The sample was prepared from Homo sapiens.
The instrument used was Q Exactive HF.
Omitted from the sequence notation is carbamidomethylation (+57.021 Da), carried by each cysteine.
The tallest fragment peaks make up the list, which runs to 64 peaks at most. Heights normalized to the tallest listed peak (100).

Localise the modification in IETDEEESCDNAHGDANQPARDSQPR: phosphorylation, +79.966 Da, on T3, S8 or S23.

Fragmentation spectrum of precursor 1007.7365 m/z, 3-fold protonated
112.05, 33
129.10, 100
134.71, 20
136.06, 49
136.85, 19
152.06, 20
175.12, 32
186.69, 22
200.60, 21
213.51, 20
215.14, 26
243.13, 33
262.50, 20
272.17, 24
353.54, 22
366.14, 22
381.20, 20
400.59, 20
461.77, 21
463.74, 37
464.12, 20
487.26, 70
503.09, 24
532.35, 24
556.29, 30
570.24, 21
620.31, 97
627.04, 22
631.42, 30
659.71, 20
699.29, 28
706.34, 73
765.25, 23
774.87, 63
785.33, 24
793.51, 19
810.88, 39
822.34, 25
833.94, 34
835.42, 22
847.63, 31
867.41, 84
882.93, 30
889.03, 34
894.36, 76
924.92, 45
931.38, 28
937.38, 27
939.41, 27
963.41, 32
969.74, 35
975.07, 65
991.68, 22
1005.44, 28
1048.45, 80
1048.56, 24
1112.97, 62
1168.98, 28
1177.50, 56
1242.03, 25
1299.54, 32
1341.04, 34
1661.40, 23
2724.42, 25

The location is T3: IET(+79.97)DEEESCDNAHGDANQPARDSQPR. Fits T3, not S8: y19++ at 1048.45, y20++ at 1112.97 and y21++ at 1177.50. Judged by y11++ at 620.31, y16++ at 867.41 and y19++ at 1048.45, the fit is to T3 and not to S23.

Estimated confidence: confident
Explained peaks:
y1: 175.12
a2: 215.14
b2: 243.13
y2: 272.17
y8++: 463.74
y4: 487.26
b5-H3PO4: 570.24
y11++: 620.31
y13++: 706.34
y14++: 774.87
y16++: 867.41
y17++: 924.92
prec-H3PO4+++: 975.07
y19++: 1048.45
y20++: 1112.97
y21-NH3++: 1168.98
y21++: 1177.50
y23++: 1299.54
y24-H3PO4++: 1341.04